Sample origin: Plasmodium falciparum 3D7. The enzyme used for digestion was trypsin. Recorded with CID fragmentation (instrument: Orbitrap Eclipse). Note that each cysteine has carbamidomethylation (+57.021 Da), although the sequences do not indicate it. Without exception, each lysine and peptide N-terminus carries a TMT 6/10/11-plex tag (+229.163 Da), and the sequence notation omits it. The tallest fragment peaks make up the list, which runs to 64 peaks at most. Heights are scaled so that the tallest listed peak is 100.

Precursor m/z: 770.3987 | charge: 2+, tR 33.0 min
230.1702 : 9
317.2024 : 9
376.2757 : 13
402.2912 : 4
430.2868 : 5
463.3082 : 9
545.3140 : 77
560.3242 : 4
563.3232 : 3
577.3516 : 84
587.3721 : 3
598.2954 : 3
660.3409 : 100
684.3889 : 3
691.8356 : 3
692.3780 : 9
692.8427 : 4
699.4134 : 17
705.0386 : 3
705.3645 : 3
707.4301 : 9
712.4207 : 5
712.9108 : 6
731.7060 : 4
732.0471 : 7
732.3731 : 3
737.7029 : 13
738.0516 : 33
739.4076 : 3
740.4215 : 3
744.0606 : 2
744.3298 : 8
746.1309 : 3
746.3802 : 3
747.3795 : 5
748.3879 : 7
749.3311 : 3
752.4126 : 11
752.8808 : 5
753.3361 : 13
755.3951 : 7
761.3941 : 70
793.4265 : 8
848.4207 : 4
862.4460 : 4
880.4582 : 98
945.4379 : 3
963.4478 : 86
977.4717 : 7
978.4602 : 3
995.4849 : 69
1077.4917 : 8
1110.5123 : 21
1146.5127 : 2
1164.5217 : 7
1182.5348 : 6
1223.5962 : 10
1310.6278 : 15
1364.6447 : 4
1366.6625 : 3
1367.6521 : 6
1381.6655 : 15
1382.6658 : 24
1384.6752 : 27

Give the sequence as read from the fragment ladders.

The precursor is at m/z 770.3987, its charge is 2+, and its neutral mass is 1538.783 Da.

The y series is read from the C-terminus and starts from water plus a proton (19.018):
y1 376.2757: +357.2579 = K(+229.16)
y2 463.3082: +87.0325 = S
y3 577.3516: +114.0434 = N
y4 692.3780: +115.0264 = D
y5 793.4265: +101.0485 = T
y6 880.4582: +87.0317 = S
y7 995.4849: +115.0267 = D
y8 1110.5123: +115.0274 = D
y9 1223.5962: +113.0839 = L/I
Going from the last y ion to the whole peptide (MH+): 316.19 = S with the terminal +229.16

For the b series, read from the N-terminus and start from a proton (1.007):
b1 317.2024: +316.1951 = S with the terminal +229.16
b2 430.2868: +113.0844 = L/I
b3 545.3140: +115.0272 = D
b4 660.3409: +115.0269 = D
b5 747.3795: +87.0386 = S
b6 848.4207: +101.0412 = T
b7 963.4478: +115.0271 = D
b8 1077.4917: +114.0439 = N
b9 1164.5217: +87.0300 = S
The whole peptide (MH+ - H2O) lies 357.26 above the last b ion, matching K(+229.16)

The sequence assigned to this spectrum is SIDDSTDNSK, and its computed mass is 1538.783 Da. Telling L from I takes more than these masses.

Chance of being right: 99%
Marked peaks:
mz,ion
230.1702,intact tag
317.2024,b1
376.2757,y1
402.2912,a2
430.2868,b2
463.3082,y2
545.3140,b3
560.3242,y3-NH3
577.3516,y3
660.3409,b4
692.3780,y4
747.3795,b5
761.3941,prec-H2O 2+
793.4265,y5
848.4207,b6
862.4460,y6-H2O
880.4582,y6
945.4379,b7-H2O
963.4478,b7
977.4717,y7-H2O
978.4602,y7-NH3
995.4849,y7
1077.4917,b8
1110.5123,y8
1146.5127,b9-H2O
1164.5217,b9
1223.5962,y9